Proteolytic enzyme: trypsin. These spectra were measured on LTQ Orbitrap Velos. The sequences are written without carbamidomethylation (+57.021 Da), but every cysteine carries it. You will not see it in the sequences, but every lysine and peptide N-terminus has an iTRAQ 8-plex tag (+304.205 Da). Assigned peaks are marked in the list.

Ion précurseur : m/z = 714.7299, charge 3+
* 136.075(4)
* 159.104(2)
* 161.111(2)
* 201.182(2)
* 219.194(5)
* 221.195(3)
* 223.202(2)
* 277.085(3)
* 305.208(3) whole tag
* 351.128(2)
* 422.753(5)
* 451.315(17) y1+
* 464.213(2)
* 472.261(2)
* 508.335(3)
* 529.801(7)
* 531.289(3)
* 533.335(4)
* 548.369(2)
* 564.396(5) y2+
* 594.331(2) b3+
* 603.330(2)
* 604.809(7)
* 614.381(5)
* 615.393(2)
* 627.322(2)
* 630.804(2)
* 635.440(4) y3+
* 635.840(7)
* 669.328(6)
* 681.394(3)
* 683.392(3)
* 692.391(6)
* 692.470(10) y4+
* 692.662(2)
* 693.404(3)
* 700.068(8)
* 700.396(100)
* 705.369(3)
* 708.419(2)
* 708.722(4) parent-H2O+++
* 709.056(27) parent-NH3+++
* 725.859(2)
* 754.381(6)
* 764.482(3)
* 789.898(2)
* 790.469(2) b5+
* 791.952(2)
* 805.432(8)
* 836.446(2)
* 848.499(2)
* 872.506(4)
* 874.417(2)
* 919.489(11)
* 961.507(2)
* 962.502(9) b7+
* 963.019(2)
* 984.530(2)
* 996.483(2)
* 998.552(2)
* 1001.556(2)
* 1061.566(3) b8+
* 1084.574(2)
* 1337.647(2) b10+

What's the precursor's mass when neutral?
2141.168 Da, from (m/z − 1.00728) × 3.

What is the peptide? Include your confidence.
TSTPVGDVM[+15.9949]ELGAIK
Match probability: 99%

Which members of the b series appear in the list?
b3, b5, b7, b8 and b10.

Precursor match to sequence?
Error in ppm: -8.6 (calculated m/z 714.7361).

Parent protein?
Nodulation protein E (FABB, B7GCM0), residues 319 to 333.

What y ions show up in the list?
y1, y2, y3 and y4.